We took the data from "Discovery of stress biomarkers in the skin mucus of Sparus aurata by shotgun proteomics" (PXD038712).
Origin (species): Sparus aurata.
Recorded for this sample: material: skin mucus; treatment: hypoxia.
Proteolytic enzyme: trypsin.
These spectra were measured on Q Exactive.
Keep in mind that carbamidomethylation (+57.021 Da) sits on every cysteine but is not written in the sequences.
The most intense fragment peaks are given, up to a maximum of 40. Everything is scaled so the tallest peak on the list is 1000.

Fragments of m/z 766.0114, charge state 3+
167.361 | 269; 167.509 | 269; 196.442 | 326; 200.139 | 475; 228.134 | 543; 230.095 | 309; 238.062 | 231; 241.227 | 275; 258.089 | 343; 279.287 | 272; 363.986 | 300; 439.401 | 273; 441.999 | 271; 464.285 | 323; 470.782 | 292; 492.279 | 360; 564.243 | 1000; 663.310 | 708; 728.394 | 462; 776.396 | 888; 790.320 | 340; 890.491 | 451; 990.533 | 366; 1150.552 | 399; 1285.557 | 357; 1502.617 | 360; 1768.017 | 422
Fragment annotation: 564.24 = y5; 663.31 = y6; 776.40 = y7; 990.53 = y9; 1150.55 = y10; 790.32 = b7; 1502.62 = b13-H2O
Best hit: WAVCDGTPCVCTILVGDNMK (prob. 90%)
Modified residues: only the fixed ones
Calculated monoisotopic mass: 2295.0156 Da
Precursor error: -1.4 ppm
Share of listed intensity explained: 37%
Bond coverage: 6 of 19
From protein: Epithelial cell adhesion molecule (EPCAM, A0A671V6T6)
Location: 28-47
Species: Sparus aurata